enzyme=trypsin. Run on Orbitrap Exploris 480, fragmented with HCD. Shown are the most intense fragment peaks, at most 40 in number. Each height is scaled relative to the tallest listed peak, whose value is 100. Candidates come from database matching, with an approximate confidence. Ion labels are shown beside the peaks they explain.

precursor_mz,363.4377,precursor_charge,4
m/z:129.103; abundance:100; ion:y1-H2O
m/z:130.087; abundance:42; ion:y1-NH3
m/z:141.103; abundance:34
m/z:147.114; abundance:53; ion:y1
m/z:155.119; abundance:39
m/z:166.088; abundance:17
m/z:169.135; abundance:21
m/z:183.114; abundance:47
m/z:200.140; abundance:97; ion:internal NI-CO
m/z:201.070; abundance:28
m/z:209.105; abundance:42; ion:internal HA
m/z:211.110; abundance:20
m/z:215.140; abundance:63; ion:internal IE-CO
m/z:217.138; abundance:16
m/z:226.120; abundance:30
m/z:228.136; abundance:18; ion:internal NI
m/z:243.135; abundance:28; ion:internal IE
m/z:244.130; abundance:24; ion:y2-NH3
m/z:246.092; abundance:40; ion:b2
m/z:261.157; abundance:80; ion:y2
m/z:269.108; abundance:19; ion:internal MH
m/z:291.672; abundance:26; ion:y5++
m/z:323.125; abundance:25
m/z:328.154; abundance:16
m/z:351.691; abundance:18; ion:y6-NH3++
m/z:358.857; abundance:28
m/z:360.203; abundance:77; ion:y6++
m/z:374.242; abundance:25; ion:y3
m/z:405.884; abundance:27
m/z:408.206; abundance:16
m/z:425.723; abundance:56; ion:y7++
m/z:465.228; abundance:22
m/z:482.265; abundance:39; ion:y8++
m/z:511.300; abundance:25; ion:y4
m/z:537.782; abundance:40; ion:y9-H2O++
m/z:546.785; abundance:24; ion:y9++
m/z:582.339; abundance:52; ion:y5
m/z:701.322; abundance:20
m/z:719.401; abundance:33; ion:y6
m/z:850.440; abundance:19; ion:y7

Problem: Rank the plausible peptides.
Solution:
#1 MNIELMHAHINK (prob. 99%)

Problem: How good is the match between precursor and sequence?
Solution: Calculated m/z: 363.4378; error: -0.3 ppm.

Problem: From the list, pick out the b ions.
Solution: b2.

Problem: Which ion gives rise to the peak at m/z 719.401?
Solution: mz=719.401; ion=y6; description=the last 6 residues (HAHINK), charge 1+

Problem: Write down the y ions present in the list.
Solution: y1, y2, y3, y4, y5, y6, y7, y8 and y9.